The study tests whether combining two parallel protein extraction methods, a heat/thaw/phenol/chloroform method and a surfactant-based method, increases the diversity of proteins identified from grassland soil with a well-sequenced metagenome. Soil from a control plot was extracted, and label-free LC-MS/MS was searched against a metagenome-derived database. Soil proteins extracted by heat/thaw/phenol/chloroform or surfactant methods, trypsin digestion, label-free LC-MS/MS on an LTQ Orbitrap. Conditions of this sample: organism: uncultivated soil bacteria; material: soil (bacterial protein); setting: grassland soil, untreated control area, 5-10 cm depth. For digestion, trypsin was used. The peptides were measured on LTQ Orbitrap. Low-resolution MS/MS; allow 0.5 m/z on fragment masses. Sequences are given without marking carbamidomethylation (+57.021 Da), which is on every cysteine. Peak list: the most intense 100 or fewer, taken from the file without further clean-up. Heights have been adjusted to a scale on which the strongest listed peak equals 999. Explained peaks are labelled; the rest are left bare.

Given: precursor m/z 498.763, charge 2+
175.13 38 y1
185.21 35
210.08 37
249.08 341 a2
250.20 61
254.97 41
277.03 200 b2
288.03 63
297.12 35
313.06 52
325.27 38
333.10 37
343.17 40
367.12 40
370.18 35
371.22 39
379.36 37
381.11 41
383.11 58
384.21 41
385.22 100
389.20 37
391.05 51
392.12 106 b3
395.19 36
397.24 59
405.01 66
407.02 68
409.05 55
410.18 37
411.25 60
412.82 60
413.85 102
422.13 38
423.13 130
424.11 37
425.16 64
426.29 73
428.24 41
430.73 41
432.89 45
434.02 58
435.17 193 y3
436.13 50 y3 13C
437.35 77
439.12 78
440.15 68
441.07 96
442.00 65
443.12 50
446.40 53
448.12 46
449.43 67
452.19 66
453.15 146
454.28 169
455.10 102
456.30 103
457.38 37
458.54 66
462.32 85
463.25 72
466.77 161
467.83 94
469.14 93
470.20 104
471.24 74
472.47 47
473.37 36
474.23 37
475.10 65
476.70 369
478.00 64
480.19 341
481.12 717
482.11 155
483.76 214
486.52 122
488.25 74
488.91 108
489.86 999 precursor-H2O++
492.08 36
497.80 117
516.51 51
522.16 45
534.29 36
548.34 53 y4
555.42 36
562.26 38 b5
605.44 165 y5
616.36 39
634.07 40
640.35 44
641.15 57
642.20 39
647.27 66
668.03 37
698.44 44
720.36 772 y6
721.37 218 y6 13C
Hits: {"YLDGIM(+15.99)IR": "near certain, 98%"}
Elemental formula: C44H73N11O13S | Intensity explained: 31% | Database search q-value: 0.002 | Measured neutral mass: 995.511 Da | Stretches of unproven order: Y1-L2, M6-I7